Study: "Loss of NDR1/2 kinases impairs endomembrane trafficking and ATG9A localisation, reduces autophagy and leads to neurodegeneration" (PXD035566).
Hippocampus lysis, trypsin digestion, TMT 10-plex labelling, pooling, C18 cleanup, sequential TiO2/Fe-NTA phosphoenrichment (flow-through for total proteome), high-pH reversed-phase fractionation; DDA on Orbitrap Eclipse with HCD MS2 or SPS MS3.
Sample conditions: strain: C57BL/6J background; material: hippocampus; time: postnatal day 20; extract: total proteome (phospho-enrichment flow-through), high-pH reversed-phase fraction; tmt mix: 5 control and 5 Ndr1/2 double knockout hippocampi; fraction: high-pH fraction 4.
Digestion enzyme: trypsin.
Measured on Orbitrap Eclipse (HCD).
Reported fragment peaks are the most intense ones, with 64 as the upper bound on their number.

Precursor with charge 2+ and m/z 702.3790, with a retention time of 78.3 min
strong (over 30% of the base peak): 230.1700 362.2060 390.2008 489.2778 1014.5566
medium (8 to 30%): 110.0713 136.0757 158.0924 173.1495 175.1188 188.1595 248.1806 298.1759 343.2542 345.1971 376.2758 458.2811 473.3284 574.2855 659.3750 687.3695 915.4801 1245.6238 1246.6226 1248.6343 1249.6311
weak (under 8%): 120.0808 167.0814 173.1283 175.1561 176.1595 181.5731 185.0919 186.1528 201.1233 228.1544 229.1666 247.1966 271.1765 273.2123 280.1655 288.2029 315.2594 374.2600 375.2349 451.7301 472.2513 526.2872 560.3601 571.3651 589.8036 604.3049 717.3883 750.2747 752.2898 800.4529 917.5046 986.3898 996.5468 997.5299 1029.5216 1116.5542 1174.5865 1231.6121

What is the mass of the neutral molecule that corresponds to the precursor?
1402.743 Da, found by subtracting 1.00728 from the m/z and multiplying the difference by 2.

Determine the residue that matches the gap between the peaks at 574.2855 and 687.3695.
The residue mass of leucine or isoleucine (L/I) is 113.0841, which matches the gap of 113.0840.

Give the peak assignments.
158.0924 y1-NH3, 167.0814 internal PS-H2O, 173.1283 internal SL-CO, 175.1188 y1, 185.0919 internal PS, 201.1233 internal SL, 230.1700 cleaved tag, 271.1765 y2-NH3, 280.1655 internal PSL-H2O, 288.2029 y2, 298.1759 internal PSL, 362.2060 a1, 375.2349 y3, 390.2008 b1, 472.2513 y4-NH3, 489.2778 y4, 526.2872 internal PSLLD, 574.2855 b3, 604.3049 y5, 659.3750 a4, 687.3695 b4, 717.3883 y6, 800.4529 b5, 915.4801 b6, 917.5046 y8, 996.5468 y9-H2O, 997.5299 y9-NH3, 1014.5566 y9, 1029.5216 b7, 1116.5542 b8

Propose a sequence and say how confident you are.
  (tmt)-C(cam)PSLLDNSLR	very strong, 99%

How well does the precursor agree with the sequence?
The calculated m/z equals 702.3793; accordingly, the error equals -0.5 ppm.

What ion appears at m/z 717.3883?
The ion observed at m/z 717.3883 is y6. It represents the last 6 residues (LDNSLR), charge 1+.

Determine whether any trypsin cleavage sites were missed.
There are none.